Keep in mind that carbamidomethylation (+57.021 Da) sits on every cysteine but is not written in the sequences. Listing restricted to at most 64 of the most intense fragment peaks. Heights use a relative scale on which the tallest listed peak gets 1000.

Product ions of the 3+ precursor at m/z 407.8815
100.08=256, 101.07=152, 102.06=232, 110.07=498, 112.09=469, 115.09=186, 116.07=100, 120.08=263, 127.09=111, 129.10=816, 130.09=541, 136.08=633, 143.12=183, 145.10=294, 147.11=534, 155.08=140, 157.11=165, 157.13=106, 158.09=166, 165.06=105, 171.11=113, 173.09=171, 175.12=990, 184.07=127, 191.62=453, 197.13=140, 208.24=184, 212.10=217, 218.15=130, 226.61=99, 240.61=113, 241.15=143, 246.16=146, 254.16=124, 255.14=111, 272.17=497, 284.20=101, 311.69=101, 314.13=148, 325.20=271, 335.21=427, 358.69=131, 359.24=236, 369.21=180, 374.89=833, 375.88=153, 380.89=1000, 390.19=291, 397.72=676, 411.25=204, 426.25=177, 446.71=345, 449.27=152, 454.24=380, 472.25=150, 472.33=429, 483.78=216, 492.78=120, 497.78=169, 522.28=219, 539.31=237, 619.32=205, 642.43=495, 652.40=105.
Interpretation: not identified

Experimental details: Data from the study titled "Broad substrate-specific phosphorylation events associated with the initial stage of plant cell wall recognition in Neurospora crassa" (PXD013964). The sample under study is from Neurospora crassa. The sample: strain: FGSC 2489; genotype: wild type; medium: Vogel's salts, pre-grown on 2% sucrose; treatment: no carbon; time: 1 hour; extract: IMAC phosphopeptide enrichment. Data were collected on Q Exactive.